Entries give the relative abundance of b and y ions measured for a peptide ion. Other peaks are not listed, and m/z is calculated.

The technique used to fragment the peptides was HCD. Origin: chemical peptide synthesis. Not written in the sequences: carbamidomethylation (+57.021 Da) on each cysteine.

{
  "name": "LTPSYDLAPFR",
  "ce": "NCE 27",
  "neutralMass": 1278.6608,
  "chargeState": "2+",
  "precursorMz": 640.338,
  "ms2": [[215.139, 8, "b2"], [419.240, 7, "y3"], [490.277, 8, "y4"], [533.272, 100, "y9(2+)"], [583.796, 4, "y10(2+)"], [603.361, 6, "y5"], [718.388, 6, "y6"], [881.452, 8, "y7"], [968.484, 8, "y8"], [1065.536, 17, "y9"]]
}

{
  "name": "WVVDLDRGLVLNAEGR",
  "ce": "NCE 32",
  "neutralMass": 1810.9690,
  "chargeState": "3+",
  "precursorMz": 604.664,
  "ms2": [[175.119, 2, "y1"], [232.140, 7, "y2"], [286.155, 10, "b2"], [361.183, 2, "y3"], [432.220, 4, "y4"], [542.815, 8, "y10(2+)"], [546.263, 9, "y5"], [600.328, 4, "y11(2+)"], [656.870, 21, "y12(2+)"], [659.347, 9, "y6"], [714.384, 24, "y13(2+)"], [758.416, 4, "y7"], [763.918, 100, "y14(2+)"], [813.452, 27, "y15(2+)"], [928.521, 3, "y9"], [1054.568, 1, "b9"], [1153.636, 2, "b10"]]
}

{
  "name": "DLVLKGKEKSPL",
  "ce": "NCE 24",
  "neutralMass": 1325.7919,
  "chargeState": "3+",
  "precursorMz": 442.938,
  "ms2": [[132.102, 1, "y1"], [229.118, 24, "b2"], [229.155, 7, "y2"], [316.187, 2, "y3"], [328.187, 4, "b3"], [379.724, 1, "y7(2+)"], [442.266, 2, "b8(2+)"], [443.771, 10, "y8(2+)"], [444.282, 4, "y4"], [500.314, 38, "y9(2+)"], [549.848, 100, "y10(2+)"], [573.324, 1, "y5"], [606.390, 1, "y11(2+)"], [758.441, 2, "y7"]]
}

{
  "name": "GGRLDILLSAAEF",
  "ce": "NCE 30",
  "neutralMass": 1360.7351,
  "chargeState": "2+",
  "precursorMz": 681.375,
  "ms2": [[166.086, 54, "y1"], [271.151, 3, "b3"], [295.129, 26, "y2"], [306.677, 3, "b6(2+)"], [363.219, 9, "b7(2+)"], [366.166, 10, "y3"], [384.235, 3, "b4"], [419.761, 33, "b8(2+)"], [437.203, 4, "y4"], [463.277, 34, "b9(2+)"], [498.795, 24, "b10(2+)"], [499.262, 24, "b5"], [524.235, 7, "y5"], [534.314, 16, "b11(2+)"], [612.346, 31, "b6"], [637.319, 3, "y6"], [725.430, 81, "b7"], [838.515, 97, "b8"], [925.547, 51, "b9"], [996.584, 77, "b10"], [1067.621, 100, "b11"], [1196.663, 36, "b12"]]
}